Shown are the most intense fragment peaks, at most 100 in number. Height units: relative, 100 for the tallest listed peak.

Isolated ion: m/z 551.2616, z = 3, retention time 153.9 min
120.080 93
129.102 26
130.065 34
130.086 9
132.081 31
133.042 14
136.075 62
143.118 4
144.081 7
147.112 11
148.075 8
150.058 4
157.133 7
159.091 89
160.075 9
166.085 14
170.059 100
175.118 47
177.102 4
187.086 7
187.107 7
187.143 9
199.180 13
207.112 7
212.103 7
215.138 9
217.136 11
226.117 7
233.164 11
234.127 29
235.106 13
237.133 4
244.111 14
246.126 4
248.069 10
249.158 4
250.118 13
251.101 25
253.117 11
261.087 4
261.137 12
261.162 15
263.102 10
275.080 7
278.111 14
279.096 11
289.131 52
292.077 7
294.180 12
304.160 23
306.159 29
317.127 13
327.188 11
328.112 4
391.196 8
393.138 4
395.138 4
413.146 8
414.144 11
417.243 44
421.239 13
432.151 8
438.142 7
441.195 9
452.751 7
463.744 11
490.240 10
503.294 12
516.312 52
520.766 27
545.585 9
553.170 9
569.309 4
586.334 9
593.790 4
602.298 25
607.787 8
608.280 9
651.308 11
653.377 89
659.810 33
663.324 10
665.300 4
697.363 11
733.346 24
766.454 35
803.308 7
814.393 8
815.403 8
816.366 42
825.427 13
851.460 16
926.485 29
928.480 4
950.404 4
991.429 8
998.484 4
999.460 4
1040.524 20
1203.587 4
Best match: WFDYNC[+57.0215]IHVIER, 0.99
PTMs: carbamidomethylation on C6; Monoisotopic mass: 1650.7613 Da; Error: +1.0 ppm; Explained intensity: 47%; Bond coverage: 11 of 11; Protein's organism: Homo sapiens; Measured neutral mass: 1650.763 Da
Identified fragments: 175.118: y1+ | 304.160: y2+ | 417.243: y3+ | 516.312: y4+ | 327.188: y5++ | 766.454: y6+ | 926.485: y7+ | 463.744: y7++ | 1040.524: y8+ | 520.766: y8++ | 1203.587: y9+ | 602.298: y9++ | 659.810: y10++ | 733.346: y11++ | 593.790: y9-NH3++ | 306.159: a2+ | 545.585: precursor-NH3+++ | 235.106: FD-CO internal | 237.133: HV internal | 250.118: YN-CO internal | 251.101: DY-CO internal | 263.102: FD internal | 275.080: NC[+57.0215] internal | 278.111: YN internal | 279.096: DY internal | 393.138: DYN internal | 438.142: YNC[+57.0215] internal | 553.170: DYNC[+57.0215] internal | 120.080: imm F | 133.042: imm C(cam) | 136.075: imm Y | 159.091: imm W

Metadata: Source species: Homo sapiens. The sample: strain: K562; treatment: none (nuclear proteome); extract: nuclear extract, FASP digest; method: label-free, UPS2 spike-in. The fragments were produced by HCD.